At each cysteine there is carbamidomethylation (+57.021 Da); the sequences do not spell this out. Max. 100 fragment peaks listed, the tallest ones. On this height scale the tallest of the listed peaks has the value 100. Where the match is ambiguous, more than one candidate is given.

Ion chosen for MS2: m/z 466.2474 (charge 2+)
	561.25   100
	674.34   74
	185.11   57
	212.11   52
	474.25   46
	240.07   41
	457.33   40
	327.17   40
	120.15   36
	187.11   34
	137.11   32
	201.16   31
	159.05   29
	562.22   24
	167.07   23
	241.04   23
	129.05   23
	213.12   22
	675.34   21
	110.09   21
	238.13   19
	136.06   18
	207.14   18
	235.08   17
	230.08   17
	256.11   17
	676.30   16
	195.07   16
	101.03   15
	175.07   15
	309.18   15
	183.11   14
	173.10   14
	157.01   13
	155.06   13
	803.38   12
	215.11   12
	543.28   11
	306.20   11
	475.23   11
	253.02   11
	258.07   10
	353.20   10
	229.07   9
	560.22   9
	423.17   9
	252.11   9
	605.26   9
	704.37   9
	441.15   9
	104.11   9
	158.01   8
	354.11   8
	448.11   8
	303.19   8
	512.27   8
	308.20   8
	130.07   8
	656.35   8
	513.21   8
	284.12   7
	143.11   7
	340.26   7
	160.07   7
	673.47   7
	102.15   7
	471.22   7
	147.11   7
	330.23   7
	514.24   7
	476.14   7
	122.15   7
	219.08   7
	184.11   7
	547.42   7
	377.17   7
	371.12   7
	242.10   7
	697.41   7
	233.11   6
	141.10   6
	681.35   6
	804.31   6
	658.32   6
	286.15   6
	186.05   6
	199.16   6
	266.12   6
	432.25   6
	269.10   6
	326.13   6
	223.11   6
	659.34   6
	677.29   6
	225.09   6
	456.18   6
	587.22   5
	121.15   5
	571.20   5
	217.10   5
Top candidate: QELSFAAR[Label:13C(6)15N(4)]
ID confidence: 99%
Mods: a heavy SILAC label on R8 | Formula: C34[13C]6H64N8[15N]4O13 | Theoretical neutral mass: 930.4798 Da | Precursor error: +0.4 ppm | Cleavages seen: 7 of 7 | Source protein: Fatty acid synthase (FASN, P49327) | Taxon: Homo sapiens | Measured neutral mass: 930.480 Da
Marked peaks: 561.25 [y5] | 674.34 [y6] | 185.11 [y1] | 474.25 [y4] | 240.07 [b2-H2O] | 457.33 [prec-H2O^2+] | 327.17 [y3] | 120.15 [F immonium] | 562.22 [y5 isotope] | 167.07 [y1-H2O] | 675.34 [y6 isotope] | 230.08 [a2] | 256.11 [y2] | 101.03 [a1] | 309.18 [y3-H2O] | 803.38 [y7] | 543.28 [y5-H2O] | 475.23 [y4 isotope] | 258.07 [b2] | 353.20 [b3-H2O] | 605.26 [b5] | 441.15 [b4-NH3] | 656.35 [y6-H2O] | 371.12 [b3] | 804.31 [y7 isotope] | 658.32 [b6-H2O] | 587.22 [b5-H2O]

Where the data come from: Sample origin: Homo sapiens. Acquired on Orbitrap Fusion. Expect fragment mass errors of up to 0.5 m/z.